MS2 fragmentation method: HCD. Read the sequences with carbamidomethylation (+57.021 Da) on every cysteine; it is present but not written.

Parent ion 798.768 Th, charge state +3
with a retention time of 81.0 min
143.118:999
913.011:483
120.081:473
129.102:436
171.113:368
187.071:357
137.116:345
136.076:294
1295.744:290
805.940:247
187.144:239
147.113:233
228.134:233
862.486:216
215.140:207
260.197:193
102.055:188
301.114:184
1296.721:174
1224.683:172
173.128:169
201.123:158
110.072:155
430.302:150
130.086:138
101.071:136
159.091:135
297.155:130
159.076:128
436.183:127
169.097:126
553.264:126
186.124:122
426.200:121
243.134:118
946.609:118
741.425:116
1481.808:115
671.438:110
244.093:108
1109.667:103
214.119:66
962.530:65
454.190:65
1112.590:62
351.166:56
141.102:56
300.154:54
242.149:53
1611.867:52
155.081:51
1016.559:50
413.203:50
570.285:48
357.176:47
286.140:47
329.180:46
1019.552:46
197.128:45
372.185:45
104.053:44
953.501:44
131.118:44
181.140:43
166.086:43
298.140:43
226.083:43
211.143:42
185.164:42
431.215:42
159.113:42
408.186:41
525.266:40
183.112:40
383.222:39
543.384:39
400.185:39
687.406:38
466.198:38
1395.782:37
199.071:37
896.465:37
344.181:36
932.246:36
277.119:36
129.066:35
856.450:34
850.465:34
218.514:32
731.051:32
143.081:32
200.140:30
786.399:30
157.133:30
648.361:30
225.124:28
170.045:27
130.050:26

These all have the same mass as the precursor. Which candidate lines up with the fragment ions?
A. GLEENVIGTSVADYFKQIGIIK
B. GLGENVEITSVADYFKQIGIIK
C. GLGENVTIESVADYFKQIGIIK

Candidate C.

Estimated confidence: 99%
Fragment matches: {"147.113": "y1 +K", "260.197": "y2 +I", "187.144": "y3++ +I", "430.302": "y4 +G", "543.384": "y5 +I", "671.438": "y6 +Q", "946.609": "y8 +FK", "1109.667": "y9 +Y", "1224.683": "y10 +D", "1295.744": "y11 +A", "648.361": "y11++", "1481.808": "y13 +SV", "741.425": "y13++", "805.940": "y14++ +E", "862.486": "y15++ +I", "913.011": "y16++ +T", "962.530": "y17++ +V", "1019.552": "y18++ +N", "1112.590": "y20++ +GE", "171.113": "b2 +GL", "228.134": "b3 +G", "357.176": "b4 +E", "570.285": "b6 +NV", "129.102": "y1-H2O", "130.086": "y1-NH3", "454.190": "b5-NH3", "553.264": "b6-NH3", "143.118": "a2", "200.140": "a3", "329.180": "a4", "159.076": "int. GE-CO", "173.128": "int. VT-CO", "183.112": "int. VT-H2O", "186.124": "int. NV-CO", "187.071": "int. GE", "197.128": "int. TI-H2O", "201.123": "int. VT", "214.119": "int. NV", "215.140": "int. TI", "225.124": "int. IE-H2O", "226.083": "int. EN-H2O", "242.149": "int. QI", "243.134": "int. IE", "244.093": "int. EN", "286.140": "int. VAD", "300.154": "int. LGE", "301.114": "int. GEN", "344.181": "int. TIE", "400.185": "int. GENV", "431.215": "int. TIES", "101.071": "imm(Q)", "102.055": "imm(E)", "120.081": "imm(F)", "136.076": "imm(Y)"}